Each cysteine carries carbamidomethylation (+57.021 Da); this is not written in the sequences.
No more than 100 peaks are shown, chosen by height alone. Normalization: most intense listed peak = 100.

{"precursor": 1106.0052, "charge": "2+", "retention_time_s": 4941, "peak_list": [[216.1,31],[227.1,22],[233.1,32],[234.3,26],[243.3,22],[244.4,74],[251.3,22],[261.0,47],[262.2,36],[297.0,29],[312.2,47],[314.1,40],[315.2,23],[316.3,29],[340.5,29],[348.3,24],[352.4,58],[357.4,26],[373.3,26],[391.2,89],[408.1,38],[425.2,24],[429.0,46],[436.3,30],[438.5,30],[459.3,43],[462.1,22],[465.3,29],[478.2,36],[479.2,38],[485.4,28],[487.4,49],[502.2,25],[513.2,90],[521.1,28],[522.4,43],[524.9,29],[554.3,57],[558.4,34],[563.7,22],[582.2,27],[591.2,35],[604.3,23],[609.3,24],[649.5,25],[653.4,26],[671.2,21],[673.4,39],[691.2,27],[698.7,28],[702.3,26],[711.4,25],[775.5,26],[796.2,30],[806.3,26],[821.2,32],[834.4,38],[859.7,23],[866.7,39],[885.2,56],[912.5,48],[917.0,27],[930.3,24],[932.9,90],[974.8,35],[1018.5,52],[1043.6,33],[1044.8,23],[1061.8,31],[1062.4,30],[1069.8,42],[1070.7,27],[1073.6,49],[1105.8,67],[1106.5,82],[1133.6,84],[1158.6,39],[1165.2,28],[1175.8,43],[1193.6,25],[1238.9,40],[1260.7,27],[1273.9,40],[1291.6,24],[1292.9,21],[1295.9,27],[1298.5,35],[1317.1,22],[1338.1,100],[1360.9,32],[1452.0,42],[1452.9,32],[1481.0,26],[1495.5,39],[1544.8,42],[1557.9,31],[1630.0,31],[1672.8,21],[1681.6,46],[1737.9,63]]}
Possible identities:
  QDFLQQNGFDPVDASASM(ox)PK | fair, 70%
  QDFLQQNGFDP(ox)VDASASMPK | speculative, 20%
Protein match: V-type ATP synthase alpha chain (atpA, Q9RWG8)
Residues: 495-514
Protein's organism: Deinococcus radiodurans
Precursor neutral mass: 2209.996 Da
Identified fragments under the best match: a2 at 216.1, b2-NH3 at 227.1, y2 at 244.4, b3-H2O or y3-H2O at 373.3, b3 or y3 at 391.2, y4 at 478.2, b4-NH3 at 487.4, a5 at 604.3, y10 at 1018.5, y11 at 1133.6, b10 at 1193.6, y14 at 1452.0, y14 M+1 at 1452.9

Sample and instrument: Peptides were generated by digestion with trypsin. The fragments were produced by HCD. Expect fragment mass errors of up to 0.5 m/z.